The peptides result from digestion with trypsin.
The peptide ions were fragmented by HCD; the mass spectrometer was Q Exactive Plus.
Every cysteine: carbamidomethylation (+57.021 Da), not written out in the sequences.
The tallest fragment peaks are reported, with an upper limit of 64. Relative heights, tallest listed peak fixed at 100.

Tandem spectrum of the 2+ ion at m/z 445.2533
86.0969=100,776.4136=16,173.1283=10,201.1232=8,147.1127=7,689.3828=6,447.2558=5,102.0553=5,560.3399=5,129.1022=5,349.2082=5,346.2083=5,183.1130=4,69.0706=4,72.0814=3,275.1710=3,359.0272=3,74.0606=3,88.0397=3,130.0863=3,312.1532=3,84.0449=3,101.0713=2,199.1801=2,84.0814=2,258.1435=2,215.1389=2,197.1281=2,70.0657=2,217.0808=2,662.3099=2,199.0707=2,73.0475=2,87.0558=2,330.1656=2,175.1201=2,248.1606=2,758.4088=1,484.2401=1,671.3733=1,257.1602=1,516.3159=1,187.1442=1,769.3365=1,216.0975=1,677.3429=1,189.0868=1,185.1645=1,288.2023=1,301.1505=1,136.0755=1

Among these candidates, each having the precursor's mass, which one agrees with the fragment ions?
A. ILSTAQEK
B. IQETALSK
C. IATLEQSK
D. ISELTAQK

Candidate D. Count of matched b and y ions: 2 for A, 2 for B, 2 for C and 9 for D.

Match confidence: high, 99%
Fragment annotation: 74.0606 imm(T), 84.0449 imm(E-H2O), 84.0814 imm(K-NH3), 86.0969 imm(L/I), 101.0713 imm(Q), 102.0553 imm(E), 129.1022 y1-H2O, 130.0863 y1-NH3, 147.1127 y1, 173.1283 a2, 183.1130 b2-H2O, 187.1442 int LT-CO, 189.0868 int SE-CO, 197.1281 int LT-H2O, 199.0707 int SE-H2O, 201.1232 b2, 215.1389 int LT, 217.0808 int SE, 257.1602 y2-H2O, 258.1435 y2-NH3, 275.1710 y2, 301.1505 int TAQ, 312.1532 b3-H2O, 330.1656 b3, 346.2083 y3, 447.2558 y4, 560.3399 y5, 671.3733 y6-H2O, 689.3828 y6, 758.4088 y7-H2O, 776.4136 y7